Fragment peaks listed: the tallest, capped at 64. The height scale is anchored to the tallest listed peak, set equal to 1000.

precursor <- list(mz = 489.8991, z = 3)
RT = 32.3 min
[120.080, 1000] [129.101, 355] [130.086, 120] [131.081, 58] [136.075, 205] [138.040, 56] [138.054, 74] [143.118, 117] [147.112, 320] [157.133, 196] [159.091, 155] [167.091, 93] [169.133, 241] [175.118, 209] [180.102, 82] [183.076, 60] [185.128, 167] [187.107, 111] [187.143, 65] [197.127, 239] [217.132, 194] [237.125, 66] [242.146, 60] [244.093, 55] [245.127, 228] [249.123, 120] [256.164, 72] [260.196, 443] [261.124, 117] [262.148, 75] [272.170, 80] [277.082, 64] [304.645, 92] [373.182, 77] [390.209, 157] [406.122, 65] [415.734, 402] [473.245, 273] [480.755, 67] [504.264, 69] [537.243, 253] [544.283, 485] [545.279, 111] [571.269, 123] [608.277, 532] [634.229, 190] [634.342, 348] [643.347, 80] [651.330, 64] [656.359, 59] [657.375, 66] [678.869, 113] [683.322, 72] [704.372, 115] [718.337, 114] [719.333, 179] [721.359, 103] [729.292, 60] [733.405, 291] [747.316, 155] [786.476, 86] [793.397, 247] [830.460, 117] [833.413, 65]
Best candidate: LM(+15.99)EEDLLAM(+15.99)QSR
Certainty: very high, 99%
Alternative assignments: none
Molecular formula: C59H102N16O23S2; Explained intensity: 31%; Bonds covered: 8 of 11
Identified fragments: y5 = 608.28 | y5-CH4SO = 544.28 | y4-CH4SO = 473.25 | y4 = 537.24 | b2-CH4SO = 197.13 | y2-NH3 = 245.13 | y1 = 175.12 | b5 = 634.23 | y3 = 390.21 | b6 = 747.32 | b2 = 261.12 | y6 = 721.36 | y5++ = 304.65 | y3-NH3 = 373.18 | y2 = 262.15 | b6-CH4SO = 683.32 | internal-M(+15.99)EE = 406.12

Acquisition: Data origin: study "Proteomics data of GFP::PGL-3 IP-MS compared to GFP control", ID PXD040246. The sample was sourced from Caenorhabditis elegans. Recorded for this sample: material: embryos; treatment: heat stress (26 °C); extract: GFP-Trap immunoprecipitation. The digest was prepared with trypsin. The fragmentation method was HCD, and the measurements were made on Orbitrap Exploris 480.